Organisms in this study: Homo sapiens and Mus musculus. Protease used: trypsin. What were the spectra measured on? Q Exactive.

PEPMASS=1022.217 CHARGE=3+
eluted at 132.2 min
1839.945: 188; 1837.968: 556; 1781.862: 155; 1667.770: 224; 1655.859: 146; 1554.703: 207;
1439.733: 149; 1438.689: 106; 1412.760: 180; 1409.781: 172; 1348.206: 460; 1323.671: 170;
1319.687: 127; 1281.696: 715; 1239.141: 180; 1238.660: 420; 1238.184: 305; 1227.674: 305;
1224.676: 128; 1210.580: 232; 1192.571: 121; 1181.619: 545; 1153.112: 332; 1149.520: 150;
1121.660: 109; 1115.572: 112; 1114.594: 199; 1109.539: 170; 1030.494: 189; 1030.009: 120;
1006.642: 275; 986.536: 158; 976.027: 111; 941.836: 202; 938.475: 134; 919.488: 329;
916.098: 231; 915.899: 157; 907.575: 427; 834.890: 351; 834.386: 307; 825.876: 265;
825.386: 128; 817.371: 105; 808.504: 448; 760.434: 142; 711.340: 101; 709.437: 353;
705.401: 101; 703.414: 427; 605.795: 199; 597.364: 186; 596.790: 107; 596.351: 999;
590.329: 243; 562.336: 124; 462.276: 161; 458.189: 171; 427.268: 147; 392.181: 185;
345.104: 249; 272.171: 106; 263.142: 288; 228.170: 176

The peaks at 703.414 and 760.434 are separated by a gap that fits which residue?
It works out to 57.020, which fits glycine (G) (residue mass 57.021).

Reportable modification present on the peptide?
No, there is none to report.

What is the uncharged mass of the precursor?
3063.629 Da. Working: subtract the proton mass 1.00728 from the m/z, then multiply by 3.

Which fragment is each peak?
228.17 [int. VK] | 272.17 [y2] | 427.27 [b5] | 562.34 [a6] | 590.33 [b6] | 596.35 [y6] | 703.41 [b7] | 705.40 [y14++] | 709.44 [y7] | 760.43 [b8] | 808.50 [y8] | 907.58 [y9] | 919.49 [y18++] | 941.84 [y27+++] | 976.03 [y19++] | 986.54 [b10] | 1006.64 [y10] | 1030.01 [b20++] | 1114.59 [b11] | 1121.66 [y11] | 1153.11 [y22++] | 1181.62 [y23++] | 1224.68 [y12] | 1227.67 [b12] | 1281.70 [y13] | 1319.69 [y25++] | 1348.21 [y26++] | 1409.78 [y14] | 1655.86 [b16] | 1837.97 [y18]

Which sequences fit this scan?
AAVKGYLGPEQLPDCLKGCDVVVIPAGVPR
Estimated confidence: high, 99%